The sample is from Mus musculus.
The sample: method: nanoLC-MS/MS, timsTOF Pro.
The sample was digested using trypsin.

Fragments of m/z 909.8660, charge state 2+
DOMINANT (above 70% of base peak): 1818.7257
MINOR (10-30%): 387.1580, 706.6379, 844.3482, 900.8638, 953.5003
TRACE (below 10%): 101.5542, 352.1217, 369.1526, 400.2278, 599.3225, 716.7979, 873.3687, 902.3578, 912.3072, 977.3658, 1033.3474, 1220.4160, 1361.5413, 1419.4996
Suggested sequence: (cam)-GGAGSAGGEC(cam)DEDGAAPAGR
Certainty: 35%
Alternatives: other [65%]
Measured neutral mass: 1817.717 Da
Labelled peaks:
  369.1526 b5-H2O+
  387.1580 b5+
  400.2278 y4+
  599.3225 y7+
  716.7979 y15++
  844.3482 y19-NH3++
  900.8638 precursor-H2O++
  1220.4160 b13+
  1361.5413 y14+
  1419.4996 b16+
  1818.7257 precursor+